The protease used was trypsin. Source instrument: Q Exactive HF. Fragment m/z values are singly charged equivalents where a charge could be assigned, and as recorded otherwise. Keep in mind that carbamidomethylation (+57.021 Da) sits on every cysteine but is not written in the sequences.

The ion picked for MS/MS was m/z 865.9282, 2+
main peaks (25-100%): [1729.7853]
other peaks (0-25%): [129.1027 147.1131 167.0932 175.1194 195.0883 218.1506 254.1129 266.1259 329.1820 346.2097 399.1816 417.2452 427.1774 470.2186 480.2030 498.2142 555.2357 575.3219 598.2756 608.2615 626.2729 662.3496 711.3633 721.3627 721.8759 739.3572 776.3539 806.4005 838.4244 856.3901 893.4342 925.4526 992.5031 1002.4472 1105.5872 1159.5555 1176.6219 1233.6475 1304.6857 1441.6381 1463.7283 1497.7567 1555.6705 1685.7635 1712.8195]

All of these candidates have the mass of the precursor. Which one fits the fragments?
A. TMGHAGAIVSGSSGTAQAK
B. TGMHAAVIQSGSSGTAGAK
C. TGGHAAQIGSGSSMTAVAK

Answer: A (TMGHAGAIVSGSSGTAQAK). b and y ions with a match: 20 for A, 8 for B and 2 for C.

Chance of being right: 99%
Matched peaks: y1-H2O (129.10) | y1 (147.11) | y2 (218.15) | internal GHA (266.13) | y3-NH3 (329.18) | y3 (346.21) | a4 (399.18) | y4 (417.25) | b4 (427.18) | a5 (470.22) | b5-H2O (480.20) | b5 (498.21) | b6 (555.24) | y6 (575.32) | b14-H2O++ (598.28) | b7-H2O (608.26) | b7 (626.27) | y7 (662.35) | a8 (711.36) | b8 (739.36) | y9 (806.40) | b9 (838.42) | y10 (893.43) | b10 (925.45) | y11 (992.50) | y12 (1105.59) | y13 (1176.62) | y14 (1233.65) | y15 (1304.69)